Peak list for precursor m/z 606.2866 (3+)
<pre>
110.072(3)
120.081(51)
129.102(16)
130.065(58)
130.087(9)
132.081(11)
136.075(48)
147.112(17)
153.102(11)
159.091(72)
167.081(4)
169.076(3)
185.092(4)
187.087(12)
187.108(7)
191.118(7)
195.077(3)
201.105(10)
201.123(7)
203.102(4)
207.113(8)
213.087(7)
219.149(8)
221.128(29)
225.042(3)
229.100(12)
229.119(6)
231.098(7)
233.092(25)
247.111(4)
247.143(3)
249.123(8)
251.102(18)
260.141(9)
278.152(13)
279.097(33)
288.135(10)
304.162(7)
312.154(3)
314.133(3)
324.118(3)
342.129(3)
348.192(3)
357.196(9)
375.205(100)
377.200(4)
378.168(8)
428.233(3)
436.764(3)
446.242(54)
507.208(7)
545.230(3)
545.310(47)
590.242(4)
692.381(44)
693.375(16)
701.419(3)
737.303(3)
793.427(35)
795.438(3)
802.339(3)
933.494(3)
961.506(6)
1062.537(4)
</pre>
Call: YDVETETWTFVAPMK (prob. 0.99)
Formula: C84H121N17O26S
Calculated monoisotopic mass: 1815.8389 Da
Precursor error: -0.5 ppm
Explained intensity: 76%
Cleavages seen: 11 of 14
From protein: Kelch-like ECH-associated protein 1 (KEAP1, Q14145)
Residues: 537-551
Protein's organism: Homo sapiens
Measured neutral mass: 1815.838 Da
Residues the ladder does not order: Y1-D2, T5-E6, T7-W8
Assigned peaks:
mz,ion
120.08,immonium F
129.10,y1-H2O+
130.09,y1-NH3+
136.08,immonium Y
147.11,y1+
159.09,immonium W
201.11,int. PM-CO
201.12,int. VE-CO
203.10,int. ET-CO
213.09,int. ET-H2O
219.15,int. FV-CO
221.13,int. TF-CO
229.10,int. PM
229.12,int. VE
231.10,int. ET
247.14,int. FV
249.12,int. TF
251.10,a2+
260.14,y2-H2O+
278.15,y2+
279.10,b2+
288.14,int. TW
348.19,int. TFV
357.20,y3-H2O+
375.21,y3+
378.17,b3+
428.23,y4-H2O+
446.24,y4+
507.21,b4+
545.31,y5+
590.24,b5-H2O+
692.38,y6+
737.30,b6+
793.43,y7+
1062.54,y9-H2O+

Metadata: The biological material was derived from Homo sapiens. The enzyme used for digestion was trypsin. Ion dissociation was performed by HCD.